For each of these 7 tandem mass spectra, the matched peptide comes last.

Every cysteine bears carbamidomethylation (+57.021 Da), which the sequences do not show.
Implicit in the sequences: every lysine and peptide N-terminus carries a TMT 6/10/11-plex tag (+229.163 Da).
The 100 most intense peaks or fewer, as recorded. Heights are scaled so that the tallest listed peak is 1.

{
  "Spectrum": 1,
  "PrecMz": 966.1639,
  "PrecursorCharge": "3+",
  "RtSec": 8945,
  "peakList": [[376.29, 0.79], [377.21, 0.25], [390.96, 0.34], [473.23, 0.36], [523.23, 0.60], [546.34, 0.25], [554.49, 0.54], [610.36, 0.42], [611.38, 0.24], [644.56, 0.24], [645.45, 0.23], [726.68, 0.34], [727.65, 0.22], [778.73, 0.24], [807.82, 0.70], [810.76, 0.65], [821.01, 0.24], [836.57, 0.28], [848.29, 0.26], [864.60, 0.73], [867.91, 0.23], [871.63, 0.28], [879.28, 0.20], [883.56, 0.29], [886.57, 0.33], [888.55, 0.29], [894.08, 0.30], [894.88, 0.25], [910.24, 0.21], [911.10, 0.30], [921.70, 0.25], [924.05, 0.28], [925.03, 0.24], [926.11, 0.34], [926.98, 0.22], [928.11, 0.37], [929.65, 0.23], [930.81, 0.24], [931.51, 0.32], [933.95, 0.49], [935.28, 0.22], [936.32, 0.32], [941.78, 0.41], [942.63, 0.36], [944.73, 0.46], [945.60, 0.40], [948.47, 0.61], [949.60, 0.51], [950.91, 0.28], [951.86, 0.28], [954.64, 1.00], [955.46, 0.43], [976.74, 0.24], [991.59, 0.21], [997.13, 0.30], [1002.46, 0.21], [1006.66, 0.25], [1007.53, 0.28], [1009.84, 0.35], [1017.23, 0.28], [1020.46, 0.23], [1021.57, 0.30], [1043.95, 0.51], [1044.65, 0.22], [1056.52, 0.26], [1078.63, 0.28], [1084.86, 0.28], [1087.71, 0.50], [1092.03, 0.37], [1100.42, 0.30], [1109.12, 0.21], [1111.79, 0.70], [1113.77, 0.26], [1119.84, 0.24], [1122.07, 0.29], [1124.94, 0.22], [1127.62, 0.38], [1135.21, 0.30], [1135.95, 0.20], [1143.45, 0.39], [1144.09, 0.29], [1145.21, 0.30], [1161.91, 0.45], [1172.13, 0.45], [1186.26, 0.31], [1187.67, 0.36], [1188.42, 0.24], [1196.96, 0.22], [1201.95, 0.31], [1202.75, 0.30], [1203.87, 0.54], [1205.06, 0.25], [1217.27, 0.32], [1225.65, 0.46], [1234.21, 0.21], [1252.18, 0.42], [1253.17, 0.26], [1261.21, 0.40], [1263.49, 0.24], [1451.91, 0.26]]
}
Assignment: QVEDYPVDLYYLMDLSLSM[Oxidation]K
Confidence: very likely
Calculated mass: 2895.4692 Da | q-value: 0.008 | Species: Homo sapiens | Stretches of unproven order: Q1-Y5, P6-Y10, L12-L15
Fragment ions: 376.29 y1, 864.60 b12++ or b5, 807.82 b11++, 523.23 y2, 1043.95 b15++, 1087.71 b16++, 610.36 y3, 1261.21 b19++, 1187.67 b18++, 726.68 b10++, 1021.57 y7-NH3, 1135.21 b17-H2O++, 1144.09 b17++, 1078.63 b16-H2O++, 1017.23 y15++, 1451.91 b10, 377.21 y1 isotope

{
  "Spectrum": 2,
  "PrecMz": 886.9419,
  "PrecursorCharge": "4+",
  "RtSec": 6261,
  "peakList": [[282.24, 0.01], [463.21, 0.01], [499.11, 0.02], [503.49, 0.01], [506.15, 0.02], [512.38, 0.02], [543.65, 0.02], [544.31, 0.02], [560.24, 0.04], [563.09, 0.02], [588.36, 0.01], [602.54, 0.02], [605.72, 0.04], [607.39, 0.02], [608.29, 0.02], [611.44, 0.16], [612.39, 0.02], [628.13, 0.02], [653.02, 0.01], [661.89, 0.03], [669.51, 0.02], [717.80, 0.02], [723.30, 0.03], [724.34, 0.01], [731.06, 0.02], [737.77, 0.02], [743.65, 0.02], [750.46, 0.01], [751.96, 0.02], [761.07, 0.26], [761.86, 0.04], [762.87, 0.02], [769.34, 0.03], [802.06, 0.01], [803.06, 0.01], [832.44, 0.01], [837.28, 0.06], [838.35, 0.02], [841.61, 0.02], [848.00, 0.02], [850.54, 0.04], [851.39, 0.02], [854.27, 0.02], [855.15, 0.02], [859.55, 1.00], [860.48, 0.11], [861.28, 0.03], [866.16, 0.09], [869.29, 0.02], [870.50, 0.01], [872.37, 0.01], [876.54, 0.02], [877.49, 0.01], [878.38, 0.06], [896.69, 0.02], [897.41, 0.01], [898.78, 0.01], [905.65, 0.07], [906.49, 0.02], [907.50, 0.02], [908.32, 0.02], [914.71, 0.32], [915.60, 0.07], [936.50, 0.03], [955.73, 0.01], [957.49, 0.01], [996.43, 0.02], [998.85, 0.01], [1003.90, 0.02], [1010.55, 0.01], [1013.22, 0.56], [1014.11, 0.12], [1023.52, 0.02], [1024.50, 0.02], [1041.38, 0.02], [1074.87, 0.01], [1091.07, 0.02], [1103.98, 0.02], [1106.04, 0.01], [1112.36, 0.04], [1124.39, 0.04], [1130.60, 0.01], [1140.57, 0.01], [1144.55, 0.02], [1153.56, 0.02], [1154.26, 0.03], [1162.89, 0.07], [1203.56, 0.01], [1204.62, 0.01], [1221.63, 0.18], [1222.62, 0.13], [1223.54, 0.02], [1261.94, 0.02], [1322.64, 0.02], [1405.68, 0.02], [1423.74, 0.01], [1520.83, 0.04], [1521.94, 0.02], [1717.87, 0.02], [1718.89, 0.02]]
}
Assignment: GPDETKEEEEDPPLPTTPTSVNYHFTR
Confidence: near certain
Calculated mass: 3543.7411 Da | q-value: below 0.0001 | Species: Homo sapiens | Stretches of unproven order: G1-D3, E4-E7, E8-D11, P13-L14, P15-T16, P18-T19, H24-R27
Fragment ions: 859.55 b11++, 1013.22 b14++, 914.71 y16++, 761.07 y13++, 1221.63 y10, 611.44 y10++, 1222.62 y10 isotope, 866.16 y15++, 837.28 y6, 1520.83 y13, 560.24 y4, 936.50 y7, 723.30 y5, 661.89 y11++, 608.29 b7++, 499.11 b3, 512.38 y8++, 751.96 y13-H2O++, 1521.94 y13 isotope, 838.35 y6 isotope, 724.34 y5 isotope

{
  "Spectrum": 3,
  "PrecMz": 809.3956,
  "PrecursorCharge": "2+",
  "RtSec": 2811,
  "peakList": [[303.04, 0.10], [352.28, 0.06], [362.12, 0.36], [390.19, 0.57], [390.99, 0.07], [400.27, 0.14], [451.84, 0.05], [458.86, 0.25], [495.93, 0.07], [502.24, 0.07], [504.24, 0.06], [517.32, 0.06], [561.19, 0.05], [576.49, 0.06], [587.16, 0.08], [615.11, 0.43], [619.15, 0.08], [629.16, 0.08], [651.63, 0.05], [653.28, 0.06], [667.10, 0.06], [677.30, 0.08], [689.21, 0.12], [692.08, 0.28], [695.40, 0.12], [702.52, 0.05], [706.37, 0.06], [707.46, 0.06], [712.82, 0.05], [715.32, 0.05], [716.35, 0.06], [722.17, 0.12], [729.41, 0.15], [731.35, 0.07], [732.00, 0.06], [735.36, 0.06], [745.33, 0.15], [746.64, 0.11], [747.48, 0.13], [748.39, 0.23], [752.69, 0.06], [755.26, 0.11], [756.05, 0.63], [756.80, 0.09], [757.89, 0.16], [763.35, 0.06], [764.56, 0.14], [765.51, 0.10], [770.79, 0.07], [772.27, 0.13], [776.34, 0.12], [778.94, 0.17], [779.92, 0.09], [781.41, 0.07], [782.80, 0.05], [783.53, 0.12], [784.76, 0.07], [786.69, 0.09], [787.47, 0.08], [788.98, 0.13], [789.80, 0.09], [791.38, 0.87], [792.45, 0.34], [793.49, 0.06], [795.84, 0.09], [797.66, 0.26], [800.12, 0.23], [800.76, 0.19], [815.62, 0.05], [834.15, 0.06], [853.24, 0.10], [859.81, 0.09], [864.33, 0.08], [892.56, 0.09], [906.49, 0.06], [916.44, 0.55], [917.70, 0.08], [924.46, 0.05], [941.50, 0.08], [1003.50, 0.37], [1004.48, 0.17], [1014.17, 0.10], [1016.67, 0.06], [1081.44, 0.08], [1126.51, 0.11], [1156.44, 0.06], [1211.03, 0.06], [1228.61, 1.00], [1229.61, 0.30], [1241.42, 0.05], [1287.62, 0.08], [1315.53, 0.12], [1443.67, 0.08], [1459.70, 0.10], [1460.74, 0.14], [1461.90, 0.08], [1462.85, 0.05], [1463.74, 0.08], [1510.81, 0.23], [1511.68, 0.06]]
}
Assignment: CPQPAASSASEQR
Confidence: near certain
Calculated mass: 1616.7780 Da | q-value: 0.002 | Species: Homo sapiens | Stretches of unproven order: P2-Q3, A6-S7, S8-E11
Fragment ions: 1228.61 y12, 390.19 b1, 615.11 y12++, 1003.50 y10, 362.12 a1, 1229.61 y12 isotope, 1004.48 y10 isotope, 695.40 b4-NH3, 783.53 b5, 1315.53 b11, 1443.67 b12, 941.50 b7, 1287.62 a11, 677.30 y6, 390.99 b1 isotope, 906.49 y9, 924.46 b7-NH3

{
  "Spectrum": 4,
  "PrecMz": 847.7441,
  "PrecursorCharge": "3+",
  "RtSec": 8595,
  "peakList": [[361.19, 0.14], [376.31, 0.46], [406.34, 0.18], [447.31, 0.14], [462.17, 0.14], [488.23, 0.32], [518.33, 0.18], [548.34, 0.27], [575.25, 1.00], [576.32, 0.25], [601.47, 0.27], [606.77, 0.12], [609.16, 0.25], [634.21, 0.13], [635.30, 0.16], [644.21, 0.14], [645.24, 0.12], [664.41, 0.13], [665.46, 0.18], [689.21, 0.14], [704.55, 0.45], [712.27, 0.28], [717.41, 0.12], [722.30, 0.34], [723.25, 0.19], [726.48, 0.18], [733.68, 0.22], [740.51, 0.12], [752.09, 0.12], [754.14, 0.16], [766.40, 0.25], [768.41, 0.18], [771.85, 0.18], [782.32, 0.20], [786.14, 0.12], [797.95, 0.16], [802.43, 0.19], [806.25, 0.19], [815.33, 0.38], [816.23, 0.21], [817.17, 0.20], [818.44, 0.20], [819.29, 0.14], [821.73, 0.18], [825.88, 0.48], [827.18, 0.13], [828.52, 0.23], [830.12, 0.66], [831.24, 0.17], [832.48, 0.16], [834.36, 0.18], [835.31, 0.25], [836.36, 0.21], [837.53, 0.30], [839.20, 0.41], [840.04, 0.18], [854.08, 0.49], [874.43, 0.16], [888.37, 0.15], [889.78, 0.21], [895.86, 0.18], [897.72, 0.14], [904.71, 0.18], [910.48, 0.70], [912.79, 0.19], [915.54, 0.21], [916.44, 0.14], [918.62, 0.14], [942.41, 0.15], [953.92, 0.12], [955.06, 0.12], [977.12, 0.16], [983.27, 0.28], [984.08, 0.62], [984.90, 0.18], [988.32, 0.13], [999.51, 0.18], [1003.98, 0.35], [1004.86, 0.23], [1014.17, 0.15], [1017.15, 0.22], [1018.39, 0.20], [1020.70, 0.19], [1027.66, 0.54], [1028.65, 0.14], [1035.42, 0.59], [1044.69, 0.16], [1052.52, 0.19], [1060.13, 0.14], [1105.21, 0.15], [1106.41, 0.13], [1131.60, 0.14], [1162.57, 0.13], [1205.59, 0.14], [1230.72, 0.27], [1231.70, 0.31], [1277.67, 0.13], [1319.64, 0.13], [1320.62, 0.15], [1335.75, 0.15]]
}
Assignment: LQLSDEESVFEEALM[Oxidation]SPDTR
Confidence: near certain
Calculated mass: 2540.2155 Da | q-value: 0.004 | Species: Homo sapiens | Stretches of unproven order: L1-E6, E7-S8, F10-E11, E12-A13, P17-R20
Fragment ions: 575.25 y5, 910.48 b14++, 984.08 b15++, 1035.42 y9, 1027.66 b16++, 854.08 b13++, 722.30 y6, 488.23 y4, 1230.72 b9, 576.32 y5 isotope, 835.31 y7, 915.54 b6, 818.44 b12++ or y7-NH3, 723.25 y6 isotope, 768.41 b5-H2O, 754.14 b11++, 888.37 y8-H2O, 1131.60 b8, 916.44 b6 isotope

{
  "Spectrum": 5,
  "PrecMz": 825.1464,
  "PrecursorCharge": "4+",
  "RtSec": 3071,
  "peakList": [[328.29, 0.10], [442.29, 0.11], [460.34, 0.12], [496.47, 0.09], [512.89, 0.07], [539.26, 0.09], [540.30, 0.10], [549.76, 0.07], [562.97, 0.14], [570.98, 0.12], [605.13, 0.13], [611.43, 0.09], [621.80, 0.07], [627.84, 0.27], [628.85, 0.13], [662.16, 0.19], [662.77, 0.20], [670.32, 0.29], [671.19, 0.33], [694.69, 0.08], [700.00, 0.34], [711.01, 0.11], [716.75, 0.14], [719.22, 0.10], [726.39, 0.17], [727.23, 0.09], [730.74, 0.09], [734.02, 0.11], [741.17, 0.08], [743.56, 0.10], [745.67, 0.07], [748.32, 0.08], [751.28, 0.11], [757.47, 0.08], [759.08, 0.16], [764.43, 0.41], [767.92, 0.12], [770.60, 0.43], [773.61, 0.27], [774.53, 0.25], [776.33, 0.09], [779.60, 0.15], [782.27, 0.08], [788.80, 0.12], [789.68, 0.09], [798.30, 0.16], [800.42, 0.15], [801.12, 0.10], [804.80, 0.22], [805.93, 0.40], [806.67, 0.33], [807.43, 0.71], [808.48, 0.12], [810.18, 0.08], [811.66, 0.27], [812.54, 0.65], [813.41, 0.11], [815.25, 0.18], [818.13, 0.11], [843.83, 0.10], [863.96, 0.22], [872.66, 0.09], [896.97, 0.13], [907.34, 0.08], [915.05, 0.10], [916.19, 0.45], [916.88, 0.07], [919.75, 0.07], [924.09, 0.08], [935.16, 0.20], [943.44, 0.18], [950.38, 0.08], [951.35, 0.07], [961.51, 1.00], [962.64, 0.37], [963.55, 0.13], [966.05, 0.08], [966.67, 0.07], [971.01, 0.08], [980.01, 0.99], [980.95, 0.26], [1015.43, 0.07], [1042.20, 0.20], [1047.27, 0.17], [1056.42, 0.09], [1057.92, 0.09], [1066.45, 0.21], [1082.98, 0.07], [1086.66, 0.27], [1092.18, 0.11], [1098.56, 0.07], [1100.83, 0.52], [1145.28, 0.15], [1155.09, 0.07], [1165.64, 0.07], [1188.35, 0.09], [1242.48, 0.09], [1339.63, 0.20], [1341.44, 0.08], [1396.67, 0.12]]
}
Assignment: LVPRPGSGSSSGSSNSGSQPGSHPGSQSGSGER
Confidence: near certain
Calculated mass: 3296.5569 Da | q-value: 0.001 | Species: Homo sapiens | Stretches of unproven order: L1-V2, R4-S13, G21-S22, S26-R33
Fragment ions: 961.51 y10, 980.01 b19++ or b30+++, 807.43 y8, 812.54 b24+++, 1100.83 b22++, 916.19 b18++, 962.64 y10 isotope, 700.00 b13++, 806.67 y17++, 1339.63 y14, 943.44 y10-H2O, 800.42 b15++, 808.48 y8 isotope, 442.29 b2, 743.56 b14++, 872.66 b17++, 539.26 b3, 1242.48 y13, 950.38 y20++, 919.75 b7-NH3, 549.76 y11++, 1098.56 y11, 621.80 y13++

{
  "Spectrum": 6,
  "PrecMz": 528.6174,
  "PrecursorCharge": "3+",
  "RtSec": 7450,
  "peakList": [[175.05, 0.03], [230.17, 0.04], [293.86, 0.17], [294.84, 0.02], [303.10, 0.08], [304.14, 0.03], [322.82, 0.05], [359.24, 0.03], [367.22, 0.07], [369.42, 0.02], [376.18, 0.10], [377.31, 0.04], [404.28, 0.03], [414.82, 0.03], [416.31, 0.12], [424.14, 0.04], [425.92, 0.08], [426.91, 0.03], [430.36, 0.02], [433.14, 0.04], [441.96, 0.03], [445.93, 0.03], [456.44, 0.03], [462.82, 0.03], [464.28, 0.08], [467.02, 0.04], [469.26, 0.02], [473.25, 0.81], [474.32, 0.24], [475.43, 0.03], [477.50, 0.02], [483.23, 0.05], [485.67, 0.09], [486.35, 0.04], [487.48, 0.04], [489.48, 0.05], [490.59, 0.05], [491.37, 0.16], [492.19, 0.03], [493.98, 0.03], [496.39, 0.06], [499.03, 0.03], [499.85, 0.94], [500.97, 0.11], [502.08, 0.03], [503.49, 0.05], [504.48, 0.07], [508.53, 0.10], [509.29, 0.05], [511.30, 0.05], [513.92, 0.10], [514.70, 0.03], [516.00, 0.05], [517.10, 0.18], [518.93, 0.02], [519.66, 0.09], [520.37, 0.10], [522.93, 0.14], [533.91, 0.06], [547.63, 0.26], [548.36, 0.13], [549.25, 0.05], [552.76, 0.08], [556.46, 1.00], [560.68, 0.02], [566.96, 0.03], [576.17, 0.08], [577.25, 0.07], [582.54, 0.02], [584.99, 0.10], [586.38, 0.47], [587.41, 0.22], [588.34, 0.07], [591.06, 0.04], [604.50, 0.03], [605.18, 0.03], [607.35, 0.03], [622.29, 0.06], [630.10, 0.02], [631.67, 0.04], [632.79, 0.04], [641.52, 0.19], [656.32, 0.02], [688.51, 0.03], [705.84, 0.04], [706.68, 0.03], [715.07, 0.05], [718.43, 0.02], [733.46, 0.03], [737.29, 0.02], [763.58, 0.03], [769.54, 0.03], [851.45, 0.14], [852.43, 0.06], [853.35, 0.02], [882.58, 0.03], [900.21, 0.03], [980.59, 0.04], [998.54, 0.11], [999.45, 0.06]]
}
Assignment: SFSADNFIGIQR
Confidence: near certain
Calculated mass: 1582.8306 Da | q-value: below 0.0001 | Species: Homo sapiens | Stretches of unproven order: S1-F2, S3-A4
Fragment ions: 556.46 b8++, 499.85 b7++, 473.25 y4, 586.38 y5, 474.32 y4 isotope, 587.41 y5 isotope, 641.52 b10++, 293.86 y5++, 522.93 precursor-H2O+++, 851.45 b6, 416.31 y3, 998.54 b7, 508.53 y9-H2O++, 584.99 b9++, 464.28 b2, 367.22 y6++, 852.43 b6 isotope, 999.45 b7 isotope, 622.29 b4, 175.05 y1, 733.46 y6, 737.29 b5

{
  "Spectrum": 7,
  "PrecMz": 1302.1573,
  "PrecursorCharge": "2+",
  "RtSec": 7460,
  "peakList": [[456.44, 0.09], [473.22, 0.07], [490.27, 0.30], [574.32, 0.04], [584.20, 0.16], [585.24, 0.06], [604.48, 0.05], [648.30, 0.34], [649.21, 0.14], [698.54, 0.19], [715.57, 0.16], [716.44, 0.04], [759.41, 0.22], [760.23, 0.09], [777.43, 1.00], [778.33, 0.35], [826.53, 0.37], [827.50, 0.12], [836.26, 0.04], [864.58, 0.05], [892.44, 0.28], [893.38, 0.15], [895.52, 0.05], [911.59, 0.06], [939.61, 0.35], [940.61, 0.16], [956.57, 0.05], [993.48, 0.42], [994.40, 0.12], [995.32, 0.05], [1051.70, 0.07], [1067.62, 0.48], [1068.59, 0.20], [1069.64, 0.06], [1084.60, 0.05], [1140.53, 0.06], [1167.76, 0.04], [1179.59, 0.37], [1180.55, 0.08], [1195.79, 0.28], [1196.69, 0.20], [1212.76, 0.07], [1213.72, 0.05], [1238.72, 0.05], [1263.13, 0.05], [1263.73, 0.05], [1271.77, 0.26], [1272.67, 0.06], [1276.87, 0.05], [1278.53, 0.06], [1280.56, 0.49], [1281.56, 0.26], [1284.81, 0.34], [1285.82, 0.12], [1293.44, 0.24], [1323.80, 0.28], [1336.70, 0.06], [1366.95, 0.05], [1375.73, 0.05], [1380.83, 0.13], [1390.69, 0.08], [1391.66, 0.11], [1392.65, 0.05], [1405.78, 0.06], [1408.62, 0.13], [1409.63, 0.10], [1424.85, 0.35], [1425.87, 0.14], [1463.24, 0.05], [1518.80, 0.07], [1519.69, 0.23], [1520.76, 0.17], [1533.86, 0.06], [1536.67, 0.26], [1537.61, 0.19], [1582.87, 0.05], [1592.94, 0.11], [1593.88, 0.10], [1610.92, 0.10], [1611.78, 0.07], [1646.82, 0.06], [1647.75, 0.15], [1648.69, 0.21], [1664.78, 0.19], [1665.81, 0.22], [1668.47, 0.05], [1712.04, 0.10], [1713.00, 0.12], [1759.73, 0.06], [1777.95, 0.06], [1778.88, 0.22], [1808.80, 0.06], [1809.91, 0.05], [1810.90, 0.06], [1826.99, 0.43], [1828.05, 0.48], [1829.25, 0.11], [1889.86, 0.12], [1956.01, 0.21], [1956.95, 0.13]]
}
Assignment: LLQNQIQQQTWTDEGTPSMR
Confidence: near certain
Calculated mass: 2602.3012 Da | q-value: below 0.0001 | Species: Homo sapiens | Stretches of unproven order: L1-L2, Q3-N4, G15-T16, P17-R20
Fragment ions: 777.43 y7, 1280.56 y11, 1828.05 b13 isotope, 1067.62 b7, 1826.99 b13, 993.48 y9, 1179.59 y10, 826.53 b5, 939.61 b6, 778.33 y7 isotope, 1424.85 b10, 648.30 y6, 490.27 y4, 1195.79 b8, 1323.80 b9, 892.44 y8, 1281.56 y11 isotope, 1536.67 y13, 1293.44 precursor-H2O++, 1519.69 y13-NH3, 759.41 y7-H2O, 1665.81 y14 isotope, 1956.01 b14, 1068.59 b7 isotope, 1196.69 b8 isotope, 698.54 b4, 1537.61 y13 isotope, 1664.78 y14, 1520.76 y13-NH3 isotope, 940.61 b6 isotope, 893.38 y8 isotope, 1647.75 y14-NH3, 1425.87 b10 isotope, 649.21 y6 isotope, 1408.62 y12, 1956.95 b14 isotope, 827.50 b5 isotope, 1713.00 b12 isotope, 994.40 y9 isotope, 1391.66 y12-NH3, 1592.94 b11-H2O, 1409.63 y12 isotope, 1712.04 b12, 1610.92 b11, 760.23 y7-H2O isotope, 456.44 b2, 1390.69 y12-H2O, 1180.55 y10 isotope, 473.22 y4-NH3, 1611.78 b11 isotope, 1518.80 y13-H2O, 1646.82 y14-H2O, 911.59 a6, 1777.95 y15, 1392.65 y12-NH3 isotope, 1582.87 a11, 1167.76 a8, 574.32 y5-NH3

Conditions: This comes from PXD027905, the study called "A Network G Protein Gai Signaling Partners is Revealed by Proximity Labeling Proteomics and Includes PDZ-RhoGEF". The specimen is from Homo sapiens. The study used BioID2 proximity labeling in intact cells to find proteins that selectively interact with the GTP-bound (active) form of Gαi1. Biotinylated proteins from cells expressing BioID2-tagged Gαi1 constructs, including a constitutively active mutant, were compared by TMT 10-plex quantitative proteomics. All conditions are multiplexed in one pooled, fractionated sample. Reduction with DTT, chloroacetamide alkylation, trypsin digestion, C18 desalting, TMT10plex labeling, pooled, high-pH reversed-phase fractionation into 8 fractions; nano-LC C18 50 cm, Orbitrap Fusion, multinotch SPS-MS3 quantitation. The protease here was trypsin. MS instrument: Orbitrap Fusion | fragmentation: CID. Fragment masses are of low resolution, good to about 0.5 m/z.